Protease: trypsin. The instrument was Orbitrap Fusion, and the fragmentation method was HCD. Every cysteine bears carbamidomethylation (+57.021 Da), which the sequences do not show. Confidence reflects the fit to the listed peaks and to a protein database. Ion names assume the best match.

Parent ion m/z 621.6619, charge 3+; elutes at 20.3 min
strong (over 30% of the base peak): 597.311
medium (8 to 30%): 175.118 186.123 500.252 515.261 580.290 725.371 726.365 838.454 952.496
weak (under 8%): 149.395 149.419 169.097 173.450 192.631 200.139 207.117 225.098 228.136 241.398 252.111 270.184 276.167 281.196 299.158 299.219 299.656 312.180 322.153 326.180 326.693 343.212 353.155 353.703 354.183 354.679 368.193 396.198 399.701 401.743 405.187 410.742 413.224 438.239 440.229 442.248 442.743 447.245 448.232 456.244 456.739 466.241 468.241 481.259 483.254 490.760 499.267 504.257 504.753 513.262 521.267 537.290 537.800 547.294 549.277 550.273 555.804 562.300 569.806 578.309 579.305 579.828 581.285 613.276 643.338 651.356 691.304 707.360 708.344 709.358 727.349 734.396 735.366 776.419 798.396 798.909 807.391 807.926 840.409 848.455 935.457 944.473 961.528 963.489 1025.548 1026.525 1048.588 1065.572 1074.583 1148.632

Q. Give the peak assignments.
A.
y1: 175.118
y2: 276.167
y3: 413.224
y3++: 207.117
y4: 500.252
y5: 597.311
y5++: 299.158
y6: 725.371
y7: 838.454
y8: 952.496
y9: 1065.572
b2: 186.123
b6: 651.356
b6++: 326.180
b7: 798.396
b7++: 399.701
b8++: 456.244
b9++: 513.262
b10++: 569.806
y3-NH3: 396.198
y5-H2O: 579.305
y5-NH3: 580.290
y6-H2O: 707.360
y6-NH3: 708.344
y6-H2O++: 354.183
y6-NH3++: 354.679
y8-NH3: 935.457
y8-NH3++: 468.241
b2-NH3: 169.097
b3-H2O: 281.196
b7-CH4SO: 734.396
b8-H2O++: 447.245
b9-H2O++: 504.257
b9-NH3++: 504.753
internal IN-CO: 200.139
internal SH: 225.098
internal IN: 228.136
internal NH: 252.111
internal PSH: 322.153
internal TNH: 353.155
internal LTNH: 466.241

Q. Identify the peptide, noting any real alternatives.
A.
1. GKLTNHM(+15.99)INLQPSHTR	0.99